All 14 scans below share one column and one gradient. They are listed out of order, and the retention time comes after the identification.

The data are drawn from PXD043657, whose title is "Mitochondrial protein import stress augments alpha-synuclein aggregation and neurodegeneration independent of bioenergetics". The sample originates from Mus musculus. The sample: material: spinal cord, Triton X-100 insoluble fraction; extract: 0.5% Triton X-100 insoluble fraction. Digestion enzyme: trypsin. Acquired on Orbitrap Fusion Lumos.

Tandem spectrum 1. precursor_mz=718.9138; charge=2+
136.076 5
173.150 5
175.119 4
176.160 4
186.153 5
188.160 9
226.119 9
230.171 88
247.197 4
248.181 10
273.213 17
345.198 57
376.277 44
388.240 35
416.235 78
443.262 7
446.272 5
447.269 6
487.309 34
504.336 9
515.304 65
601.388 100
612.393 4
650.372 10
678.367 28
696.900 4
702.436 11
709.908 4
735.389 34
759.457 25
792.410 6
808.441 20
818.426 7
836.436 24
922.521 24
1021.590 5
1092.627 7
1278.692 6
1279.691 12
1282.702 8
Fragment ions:
m/z 136.076: imm(Y)
m/z 226.119: int(PQ)
m/z 230.171: intact tag
m/z 345.198: b1+
m/z 376.277: y1+
m/z 388.240: a2+
m/z 416.235: b2+
m/z 487.309: a3+
m/z 504.336: y2+
m/z 515.304: b3+
m/z 601.388: y3+
m/z 650.372: a4+
m/z 678.367: b4+
m/z 702.436: y4+
m/z 709.908: p-H2O++
m/z 735.389: b5+
m/z 759.457: y5+
m/z 808.441: a6+
m/z 818.426: b6-H2O+
m/z 836.436: b6+
m/z 922.521: y6+
m/z 1021.590: y7+
m/z 1092.627: y8+
Best match: (tmt)-DAVYGTPQK(tmt) (confidence 99%)
RT: 57.0 min

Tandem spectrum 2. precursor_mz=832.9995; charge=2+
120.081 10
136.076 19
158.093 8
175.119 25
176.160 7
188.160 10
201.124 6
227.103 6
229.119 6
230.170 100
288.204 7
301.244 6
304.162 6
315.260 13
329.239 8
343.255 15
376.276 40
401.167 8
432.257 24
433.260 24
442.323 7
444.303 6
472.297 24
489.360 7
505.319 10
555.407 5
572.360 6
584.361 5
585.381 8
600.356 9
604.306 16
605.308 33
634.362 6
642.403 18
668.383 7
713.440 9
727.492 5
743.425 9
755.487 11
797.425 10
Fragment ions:
m/z 136.076: imm(Y)
m/z 230.170: intact tag
m/z 315.260: a1+
m/z 343.255: b1+
m/z 376.276: y1+
m/z 444.303: a2+
m/z 472.297: b2+
m/z 505.319: y2+
m/z 585.381: b3+
m/z 634.362: y3+
m/z 642.403: b4+
m/z 727.492: a5+
m/z 755.487: b5+
m/z 797.425: y4+
Best match: (tmt)-IELGLLYEEK(tmt) (confidence 99%)
RT: 113.9 min

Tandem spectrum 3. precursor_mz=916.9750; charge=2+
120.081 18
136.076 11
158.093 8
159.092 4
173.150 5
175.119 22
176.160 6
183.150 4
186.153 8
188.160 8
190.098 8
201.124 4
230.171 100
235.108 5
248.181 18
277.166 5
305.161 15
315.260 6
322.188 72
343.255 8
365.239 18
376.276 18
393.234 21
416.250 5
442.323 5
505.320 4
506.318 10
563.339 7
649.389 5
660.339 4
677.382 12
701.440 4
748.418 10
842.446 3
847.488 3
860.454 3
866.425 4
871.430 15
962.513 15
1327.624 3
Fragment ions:
m/z 120.081: imm(F)
m/z 136.076: imm(Y)
m/z 158.093: y1-NH3+
m/z 175.119: y1+
m/z 201.124: int(LS)
m/z 230.171: intact tag
m/z 235.108: int(SF)
m/z 305.161: y2-NH3+
m/z 322.188: y2+
m/z 365.239: a1+
m/z 393.234: b1+
m/z 506.318: b2+
m/z 563.339: b3+
m/z 649.389: a4+
m/z 677.382: b4+
m/z 748.418: b5+
m/z 847.488: b6+
m/z 871.430: y7+
m/z 962.513: b7+
m/z 1327.624: y12+
Best match: (tmt)-YLGNAVDLSSFDFR (confidence 99%)
RT: 112.4 min

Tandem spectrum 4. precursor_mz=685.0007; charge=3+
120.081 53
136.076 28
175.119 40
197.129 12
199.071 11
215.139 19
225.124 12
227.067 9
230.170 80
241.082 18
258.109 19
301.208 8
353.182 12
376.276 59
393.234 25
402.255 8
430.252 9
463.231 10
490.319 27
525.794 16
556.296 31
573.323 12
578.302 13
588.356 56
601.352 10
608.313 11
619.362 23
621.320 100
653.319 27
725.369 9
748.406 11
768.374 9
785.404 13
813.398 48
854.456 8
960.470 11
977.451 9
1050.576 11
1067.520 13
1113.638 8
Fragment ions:
m/z 120.081: imm(F)
m/z 136.076: imm(Y)
m/z 230.170: intact tag
m/z 376.276: y1+
m/z 393.234: b1+
m/z 490.319: y2+
m/z 556.296: b2+
m/z 601.352: y3-H2O+
m/z 619.362: y3+
m/z 748.406: y4+
m/z 785.404: a4+
m/z 813.398: b4+
m/z 960.470: b5+
Best match: (tmt)-YYQEFEDTEENK(tmt) (confidence 99%)
RT: 86.9 min

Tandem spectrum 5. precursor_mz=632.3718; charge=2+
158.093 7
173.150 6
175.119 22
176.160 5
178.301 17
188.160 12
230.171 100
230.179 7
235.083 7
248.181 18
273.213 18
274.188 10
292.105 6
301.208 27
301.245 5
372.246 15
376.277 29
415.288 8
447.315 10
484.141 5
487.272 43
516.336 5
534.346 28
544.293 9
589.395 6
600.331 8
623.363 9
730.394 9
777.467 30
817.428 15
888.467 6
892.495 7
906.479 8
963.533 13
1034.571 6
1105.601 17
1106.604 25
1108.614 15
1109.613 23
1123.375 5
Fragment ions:
m/z 230.171: intact tag
m/z 273.213: a1+
m/z 301.208: b1+
m/z 372.246: b2+
m/z 376.277: y1+
m/z 447.315: y2+
m/z 487.272: b3+
m/z 516.336: y3-H2O+
m/z 534.346: y3+
m/z 544.293: b4+
m/z 623.363: p-H2O++
m/z 730.394: b6+
m/z 777.467: y6+
m/z 817.428: b7+
m/z 888.467: b8+
m/z 892.495: y7+
m/z 963.533: y8+
Best match: (tmt)-AADGSVSAK(tmt) (confidence 99%)
RT: 33.9 min

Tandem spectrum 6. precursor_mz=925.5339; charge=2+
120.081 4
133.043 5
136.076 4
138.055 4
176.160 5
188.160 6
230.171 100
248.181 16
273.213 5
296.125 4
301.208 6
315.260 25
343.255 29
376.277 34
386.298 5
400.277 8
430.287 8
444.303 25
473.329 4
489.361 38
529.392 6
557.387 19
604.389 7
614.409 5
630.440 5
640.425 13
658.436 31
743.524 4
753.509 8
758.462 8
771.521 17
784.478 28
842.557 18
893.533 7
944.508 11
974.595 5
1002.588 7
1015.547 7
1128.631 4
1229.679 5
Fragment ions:
m/z 133.043: imm(C(cam))
m/z 230.171: intact tag
m/z 315.260: a1+
m/z 343.255: b1+
m/z 376.277: y1+
m/z 444.303: b2+
m/z 489.361: y2+
m/z 529.392: a3+
m/z 557.387: b3+
m/z 604.389: y3+
m/z 630.440: a4+
m/z 640.425: b4-H2O+
m/z 658.436: b4+
m/z 743.524: a5+
m/z 753.509: b5-H2O+
m/z 771.521: b5+
m/z 784.478: y5-CH4SO+
m/z 842.557: b6+
m/z 893.533: p-CH4SO++
m/z 944.508: y6-CH4SO+
m/z 974.595: a7+
m/z 1002.588: b7+
m/z 1015.547: y7-CH4SO+
m/z 1128.631: y8-CH4SO+
m/z 1229.679: y9-CH4SO+
Best match: (tmt)-ITLTLAC(cam)PM(ox)DLK(tmt) (confidence 99%)
RT: 102.4 min

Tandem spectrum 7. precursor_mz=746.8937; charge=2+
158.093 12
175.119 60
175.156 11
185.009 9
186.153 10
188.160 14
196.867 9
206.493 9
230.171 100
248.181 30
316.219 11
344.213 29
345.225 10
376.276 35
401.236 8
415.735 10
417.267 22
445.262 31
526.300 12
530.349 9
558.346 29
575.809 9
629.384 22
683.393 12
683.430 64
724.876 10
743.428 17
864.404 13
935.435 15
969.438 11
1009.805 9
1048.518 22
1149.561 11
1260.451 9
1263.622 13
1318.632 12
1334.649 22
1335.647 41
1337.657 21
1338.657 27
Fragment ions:
m/z 158.093: y1-NH3+
m/z 175.119: y1+
m/z 230.171: intact tag
m/z 316.219: a1+
m/z 344.213: b1+
m/z 345.225: y3+
m/z 417.267: a2+
m/z 445.262: b2+
m/z 530.349: a3+
m/z 558.346: b3+
m/z 629.384: b4+
m/z 743.428: b5+
m/z 864.404: y8+
m/z 935.435: y9+
m/z 1048.518: y10+
m/z 1149.561: y11+
Best match: (tmt)-NTLANSC(cam)GTGIR (confidence 99%)
RT: 42.3 min

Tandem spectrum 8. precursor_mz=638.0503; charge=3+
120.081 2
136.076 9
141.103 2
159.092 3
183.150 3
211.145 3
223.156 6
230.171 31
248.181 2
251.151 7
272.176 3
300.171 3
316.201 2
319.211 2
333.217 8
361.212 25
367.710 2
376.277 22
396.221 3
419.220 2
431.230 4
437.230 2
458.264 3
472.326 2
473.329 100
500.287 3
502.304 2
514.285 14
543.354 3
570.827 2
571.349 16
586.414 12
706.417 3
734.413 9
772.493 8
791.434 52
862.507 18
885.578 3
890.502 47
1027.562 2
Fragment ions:
m/z 136.076: imm(Y)
m/z 159.092: imm(W)
m/z 183.150: int(PL-CO)
m/z 211.145: int(PL)
m/z 223.156: int(HL-CO)
m/z 230.171: intact tag
m/z 251.151: int(HL)
m/z 272.176: int(LW-CO)
m/z 300.171: int(LW)
m/z 333.217: a1+
m/z 361.212: b1+
m/z 376.277: y1+
m/z 431.230: int(PLYG)
m/z 437.230: int(HLW)
m/z 458.264: b2+
m/z 473.329: y2+
m/z 514.285: b7++
m/z 543.354: a3+
m/z 570.827: b8++
m/z 571.349: b3+
m/z 586.414: y3+
m/z 706.417: a4+
m/z 734.413: b4+
m/z 772.493: y4+
m/z 791.434: b5+
m/z 862.507: a6+
m/z 885.578: y5+
m/z 890.502: b6+
m/z 1027.562: b7+
Best match: (tmt)-MPLYGVHLWLPK(tmt) (confidence 99%)
RT: 115.8 min

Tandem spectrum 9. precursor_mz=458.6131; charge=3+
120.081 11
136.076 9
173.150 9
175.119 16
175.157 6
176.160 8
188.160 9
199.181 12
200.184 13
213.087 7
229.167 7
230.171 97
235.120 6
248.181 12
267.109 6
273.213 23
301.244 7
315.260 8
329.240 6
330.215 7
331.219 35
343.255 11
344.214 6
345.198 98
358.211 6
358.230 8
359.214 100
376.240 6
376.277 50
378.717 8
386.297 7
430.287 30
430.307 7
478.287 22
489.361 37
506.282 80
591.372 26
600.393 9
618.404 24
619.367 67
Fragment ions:
m/z 120.081: imm(F)
m/z 230.171: intact tag
m/z 267.109: int(HE)
m/z 331.219: a1+
m/z 359.214: b1+
m/z 376.277: y1+
m/z 378.717: b4++
m/z 478.287: a2+
m/z 489.361: y2+
m/z 506.282: b2+
m/z 591.372: a3+
m/z 600.393: y3-H2O+
m/z 618.404: y3+
m/z 619.367: b3+
Best match: (tmt)-EFLHELK(tmt) (confidence 99%)
RT: 83.2 min

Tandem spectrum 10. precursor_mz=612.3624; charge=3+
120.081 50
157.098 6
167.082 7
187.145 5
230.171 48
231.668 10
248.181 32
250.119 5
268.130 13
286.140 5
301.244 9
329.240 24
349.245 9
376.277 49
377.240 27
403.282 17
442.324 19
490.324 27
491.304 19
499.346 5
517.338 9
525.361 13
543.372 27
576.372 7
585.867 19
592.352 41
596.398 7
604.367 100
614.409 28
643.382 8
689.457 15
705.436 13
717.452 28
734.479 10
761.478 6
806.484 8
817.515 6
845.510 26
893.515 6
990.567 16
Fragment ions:
m/z 120.081: imm(F)
m/z 230.171: intact tag
m/z 268.130: int(PST-H2O)
m/z 286.140: int(PST)
m/z 349.245: a1+
m/z 376.277: y1+
m/z 377.240: b1+
m/z 490.324: b2+
m/z 491.304: y2+
m/z 576.372: a3+
m/z 592.352: y3+
m/z 604.367: b3+
m/z 689.457: a4+
m/z 705.436: y4+
m/z 717.452: b4+
m/z 806.484: y5+
m/z 817.515: a5+
m/z 845.510: b5+
m/z 893.515: y6+
m/z 990.567: y7+
Best match: (tmt)-FINLQPSTLTDK(tmt) (confidence 99%)
RT: 100.2 min

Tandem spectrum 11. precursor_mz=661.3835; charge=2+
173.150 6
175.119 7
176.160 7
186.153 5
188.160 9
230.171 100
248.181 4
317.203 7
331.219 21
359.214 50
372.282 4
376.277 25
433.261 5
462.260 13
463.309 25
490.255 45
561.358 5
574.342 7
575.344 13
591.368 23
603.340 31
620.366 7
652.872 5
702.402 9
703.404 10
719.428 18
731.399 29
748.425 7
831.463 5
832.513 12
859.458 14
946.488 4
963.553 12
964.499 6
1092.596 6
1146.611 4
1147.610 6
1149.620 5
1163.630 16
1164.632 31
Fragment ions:
m/z 230.171: intact tag
m/z 331.219: a1+
m/z 359.214: b1+
m/z 376.277: y1+
m/z 462.260: a2+
m/z 463.309: y2+
m/z 490.255: b2+
m/z 574.342: y3-NH3+
m/z 575.344: a3+
m/z 591.368: y3+
m/z 603.340: b3+
m/z 652.872: p-NH3++
m/z 702.402: y4-NH3+
m/z 703.404: a4+
m/z 719.428: y4+
m/z 731.399: b4+
m/z 831.463: a5+
m/z 832.513: y5+
m/z 859.458: b5+
m/z 946.488: b6+
m/z 963.553: y6+
Best match: (tmt)-EMLQQSK(tmt) (confidence 99%)
RT: 52.8 min

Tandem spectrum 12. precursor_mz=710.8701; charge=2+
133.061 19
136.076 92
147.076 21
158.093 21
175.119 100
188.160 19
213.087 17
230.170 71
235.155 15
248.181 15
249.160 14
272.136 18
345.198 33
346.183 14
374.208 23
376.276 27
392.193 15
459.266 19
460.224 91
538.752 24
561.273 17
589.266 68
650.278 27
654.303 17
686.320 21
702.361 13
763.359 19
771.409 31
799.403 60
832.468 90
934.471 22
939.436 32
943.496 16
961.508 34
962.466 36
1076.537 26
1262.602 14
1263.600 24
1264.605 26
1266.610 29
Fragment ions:
m/z 136.076: imm(Y)
m/z 158.093: y1-NH3+
m/z 175.119: y1+
m/z 230.170: intact tag
m/z 272.136: y2-NH3+
m/z 345.198: b1+
m/z 346.183: y3+
m/z 374.208: int(PLY)
m/z 459.266: y4+
m/z 460.224: b2+
m/z 561.273: a3+
m/z 589.266: b3+
m/z 686.320: b4+
m/z 702.361: p-NH3++
m/z 771.409: a5+
m/z 799.403: b5+
m/z 832.468: y7+
m/z 934.471: a6+
m/z 943.496: y8-H2O+
m/z 961.508: y8+
m/z 962.466: b6+
m/z 1076.537: y9+
Best match: (tmt)-DDEPLYIGNR (confidence 99%)
RT: 74.7 min

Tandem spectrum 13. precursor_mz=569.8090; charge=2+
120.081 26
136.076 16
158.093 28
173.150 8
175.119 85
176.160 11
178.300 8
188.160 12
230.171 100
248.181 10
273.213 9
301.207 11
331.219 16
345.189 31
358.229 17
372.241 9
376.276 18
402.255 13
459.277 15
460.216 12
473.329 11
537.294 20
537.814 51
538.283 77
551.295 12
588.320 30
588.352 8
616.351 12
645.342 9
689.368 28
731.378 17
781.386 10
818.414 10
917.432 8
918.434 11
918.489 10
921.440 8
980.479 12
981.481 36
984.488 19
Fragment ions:
m/z 120.081: imm(F)
m/z 158.093: y1-NH3+
m/z 175.119: y1+
m/z 230.171: intact tag
m/z 358.229: b1+
m/z 459.277: b2+
m/z 551.295: y4+
m/z 588.320: b3+
m/z 689.368: b4+
m/z 781.386: y6+
Best match: (tmt)-QTETFQR (confidence 95%)
RT: 26.4 min

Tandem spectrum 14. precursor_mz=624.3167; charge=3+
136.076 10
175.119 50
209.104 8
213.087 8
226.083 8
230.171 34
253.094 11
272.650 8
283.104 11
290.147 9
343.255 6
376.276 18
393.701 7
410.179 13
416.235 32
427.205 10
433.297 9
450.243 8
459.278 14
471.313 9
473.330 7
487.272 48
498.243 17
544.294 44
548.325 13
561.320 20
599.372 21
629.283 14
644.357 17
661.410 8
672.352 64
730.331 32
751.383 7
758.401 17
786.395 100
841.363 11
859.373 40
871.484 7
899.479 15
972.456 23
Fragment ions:
m/z 175.119: y1+
m/z 209.104: int(AH)
m/z 230.171: intact tag
m/z 253.094: int(HD)
m/z 290.147: y2+
m/z 410.179: y3-NH3+
m/z 416.235: b2+
m/z 427.205: y3+
m/z 459.278: a3+
m/z 487.272: b3+
m/z 498.243: y4+
m/z 544.294: b4+
m/z 629.283: y5+
m/z 644.357: a5+
m/z 672.352: b5+
m/z 730.331: y6+
m/z 758.401: a6+
m/z 786.395: b6+
m/z 841.363: y7-H2O+
m/z 859.373: y7+
m/z 871.484: a7+
m/z 899.479: b7+
m/z 972.456: y8+
Best match: (tmt)-GEAGQNLLETMAHDR (confidence 99%)
RT: 84.0 min